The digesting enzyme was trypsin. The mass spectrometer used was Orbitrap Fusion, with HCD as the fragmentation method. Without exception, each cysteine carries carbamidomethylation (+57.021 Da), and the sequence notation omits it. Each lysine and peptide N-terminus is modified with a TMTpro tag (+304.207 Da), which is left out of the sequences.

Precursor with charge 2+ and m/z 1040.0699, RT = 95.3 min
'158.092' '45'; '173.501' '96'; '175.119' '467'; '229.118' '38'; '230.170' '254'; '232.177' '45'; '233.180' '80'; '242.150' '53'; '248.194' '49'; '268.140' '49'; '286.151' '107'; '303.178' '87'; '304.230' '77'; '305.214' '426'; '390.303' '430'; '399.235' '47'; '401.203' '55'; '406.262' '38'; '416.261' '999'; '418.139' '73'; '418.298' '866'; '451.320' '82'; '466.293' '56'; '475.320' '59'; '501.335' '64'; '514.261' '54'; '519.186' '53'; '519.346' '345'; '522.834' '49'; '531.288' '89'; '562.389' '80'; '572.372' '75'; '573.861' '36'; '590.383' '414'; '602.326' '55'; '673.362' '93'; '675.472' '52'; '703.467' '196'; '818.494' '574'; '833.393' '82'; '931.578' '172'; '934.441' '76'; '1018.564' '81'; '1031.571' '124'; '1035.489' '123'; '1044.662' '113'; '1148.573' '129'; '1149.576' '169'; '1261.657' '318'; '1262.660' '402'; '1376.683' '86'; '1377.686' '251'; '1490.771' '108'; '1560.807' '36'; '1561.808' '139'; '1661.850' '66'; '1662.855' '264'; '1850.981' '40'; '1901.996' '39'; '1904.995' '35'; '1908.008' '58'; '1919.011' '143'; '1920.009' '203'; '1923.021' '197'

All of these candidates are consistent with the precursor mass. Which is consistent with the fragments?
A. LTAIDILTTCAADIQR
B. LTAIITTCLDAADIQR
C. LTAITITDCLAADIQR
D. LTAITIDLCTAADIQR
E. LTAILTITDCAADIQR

Result: A, LTAIDILTTCAADIQR. Match counts for b and y ions: 21 for A, 14 for B, 14 for C, 15 for D and 15 for E.

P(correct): 99%
What each peak is: 416.261 = y3 | 418.298 = b1 | 818.494 = b5 | 175.119 = y1 | 390.303 = a1 | 305.214 = intact tag | 590.383 = b3 | 1262.660 = y11 isotope | 519.346 = b2 | 1261.657 = y11 | 703.467 = b4 | 931.578 = b6 | 1149.576 = y10 isotope | 1148.573 = y10 | 1031.571 = precursor-NH3++ | 1035.489 = y9 | 1044.662 = b7 | 286.151 = y2-NH3 | 673.362 = y6 | 531.288 = y4 | 303.178 = y2 | 1376.683 = y12 | 833.393 = y7 | 562.389 = a3 | 934.441 = y8 | 572.372 = b3-H2O | 418.139 = internal-CAAD | 1661.850 = y15 | 501.335 = b2-H2O | 602.326 = y5 | 401.203 = internal-TAID | 514.261 = y4-NH3 | 242.150 = internal-IQ | 675.472 = a4 | 399.235 = y3-NH3 | 158.092 = y1-NH3 | 229.118 = internal-ID | 1560.807 = y14